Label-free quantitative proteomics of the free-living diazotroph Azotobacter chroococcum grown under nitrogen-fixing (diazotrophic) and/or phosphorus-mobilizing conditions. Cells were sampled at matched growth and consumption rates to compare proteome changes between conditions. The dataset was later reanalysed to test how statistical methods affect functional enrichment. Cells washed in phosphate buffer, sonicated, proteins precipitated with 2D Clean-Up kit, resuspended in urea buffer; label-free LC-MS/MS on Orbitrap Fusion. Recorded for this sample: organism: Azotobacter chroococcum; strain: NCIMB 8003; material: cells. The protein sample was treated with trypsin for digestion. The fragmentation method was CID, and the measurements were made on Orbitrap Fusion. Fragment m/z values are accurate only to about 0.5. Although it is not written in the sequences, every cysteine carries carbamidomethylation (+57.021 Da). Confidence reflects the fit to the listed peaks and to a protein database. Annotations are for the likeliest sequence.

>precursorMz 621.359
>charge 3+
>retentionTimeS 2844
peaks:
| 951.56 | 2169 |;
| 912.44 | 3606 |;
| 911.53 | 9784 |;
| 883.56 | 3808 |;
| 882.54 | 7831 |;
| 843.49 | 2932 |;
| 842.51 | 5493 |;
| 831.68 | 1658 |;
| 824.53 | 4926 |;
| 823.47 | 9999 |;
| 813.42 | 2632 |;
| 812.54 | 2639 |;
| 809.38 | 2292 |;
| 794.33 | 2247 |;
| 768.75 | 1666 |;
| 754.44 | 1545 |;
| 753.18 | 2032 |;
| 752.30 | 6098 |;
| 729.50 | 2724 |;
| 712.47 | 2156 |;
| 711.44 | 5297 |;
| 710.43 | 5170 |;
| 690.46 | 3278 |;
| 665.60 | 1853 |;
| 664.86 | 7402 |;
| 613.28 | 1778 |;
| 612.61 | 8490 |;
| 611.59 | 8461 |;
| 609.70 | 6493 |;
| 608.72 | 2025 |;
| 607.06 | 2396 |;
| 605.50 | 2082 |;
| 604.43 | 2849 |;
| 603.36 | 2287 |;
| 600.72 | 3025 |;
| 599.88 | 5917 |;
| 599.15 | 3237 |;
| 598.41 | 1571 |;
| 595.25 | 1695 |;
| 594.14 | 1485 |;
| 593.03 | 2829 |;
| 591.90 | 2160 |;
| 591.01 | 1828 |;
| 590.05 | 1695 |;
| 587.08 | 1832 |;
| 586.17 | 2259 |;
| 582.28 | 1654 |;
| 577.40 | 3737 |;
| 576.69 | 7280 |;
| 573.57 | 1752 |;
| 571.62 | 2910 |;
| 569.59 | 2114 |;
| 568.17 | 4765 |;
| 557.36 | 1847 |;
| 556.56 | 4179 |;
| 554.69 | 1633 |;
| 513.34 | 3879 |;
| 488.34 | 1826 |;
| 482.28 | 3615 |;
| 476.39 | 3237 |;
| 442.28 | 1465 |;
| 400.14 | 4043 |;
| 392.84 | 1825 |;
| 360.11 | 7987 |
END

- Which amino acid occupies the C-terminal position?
  Lysine, K.

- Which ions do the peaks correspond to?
  476.39 is y8++, 482.28 is y4, 576.69 is y10++ or b11++, 582.28 is b6, 710.43 is y6, 711.44 is b7, 712.47 is b7 isotope, 812.54 is b8, 823.47 is y7, 824.53 is y7 isotope, 831.68 is y15++, 911.53 is b9, 912.44 is b9 isotope, 951.56 is y8

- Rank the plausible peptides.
  LSGRPAETVKLVEAYTK
Reliability: 99%

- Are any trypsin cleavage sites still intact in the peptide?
  Number missed: 1, directly after K10.